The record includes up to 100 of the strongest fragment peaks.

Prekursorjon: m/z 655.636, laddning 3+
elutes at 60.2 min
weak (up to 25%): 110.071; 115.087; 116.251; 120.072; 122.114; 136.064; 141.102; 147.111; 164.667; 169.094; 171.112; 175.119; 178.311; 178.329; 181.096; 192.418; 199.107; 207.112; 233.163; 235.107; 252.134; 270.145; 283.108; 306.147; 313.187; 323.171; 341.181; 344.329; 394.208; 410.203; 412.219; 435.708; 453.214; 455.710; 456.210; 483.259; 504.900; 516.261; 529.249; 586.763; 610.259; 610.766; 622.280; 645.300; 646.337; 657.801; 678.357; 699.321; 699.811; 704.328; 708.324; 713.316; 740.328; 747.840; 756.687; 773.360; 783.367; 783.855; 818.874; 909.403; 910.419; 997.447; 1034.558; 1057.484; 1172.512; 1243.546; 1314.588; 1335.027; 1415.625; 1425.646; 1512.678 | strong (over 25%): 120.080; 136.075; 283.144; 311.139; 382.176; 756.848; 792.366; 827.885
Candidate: FYAAPTAADFHQEC[+125.0477]IR (prob. 99%)
Modifications: N-ethylmaleimide on C14 | Chemical formula: C89H125N23O26S | Calculated monoisotopic mass: 1963.8887 Da | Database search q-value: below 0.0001 | Neutral mass: 1963.886 Da
Marked peaks:
m/z 110.071: Imm-H
m/z 120.080: Imm-F
m/z 136.075: Imm-Y
m/z 171.112: int(PT-CO)
m/z 175.119: y1
m/z 181.096: int(PT-H2O)
m/z 199.107: int(PT)
m/z 207.112: int(YA-CO)
m/z 235.107: int(YA)
m/z 252.134: int(APT-H2O)
m/z 270.145: int(APT)
m/z 283.144: a2
m/z 306.147: int(YAA)
m/z 311.139: b2
m/z 341.181: int(AAPT)
m/z 382.176: b3
m/z 453.214: b4
m/z 455.710: y6^2
m/z 456.210: int(PTAAD)
m/z 516.261: y3
m/z 529.249: y7^2
m/z 586.763: y8^2
m/z 622.280: y9^2
m/z 645.300: y4
m/z 657.801: y10^2
m/z 699.321: y11-H2O^2
m/z 699.811: y11-NH3^2
m/z 704.328: b7-H2O
m/z 708.324: y11^2
m/z 747.840: y12-H2O^2
m/z 756.848: y12^2
m/z 773.360: y5
m/z 783.367: y13-H2O^2
m/z 783.855: y13-NH3^2
m/z 792.366: y13^2
m/z 818.874: y14-H2O^2
m/z 827.885: y14^2
m/z 909.403: y15^2
m/z 910.419: y6
m/z 1057.484: y7
m/z 1172.512: y8
m/z 1243.546: y9
m/z 1314.588: y10
m/z 1415.625: y11
m/z 1512.678: y12

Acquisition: Organisms in this study: Yarrowia lipolytica and Rhodotorula toruloides. Sample details: strain: IFO0880; material: cells; method: label-free data-dependent acquisition, Orbitrap Fusion Lumos. Digestion was done with trypsin. The spectra were recorded with HCD fragmentation.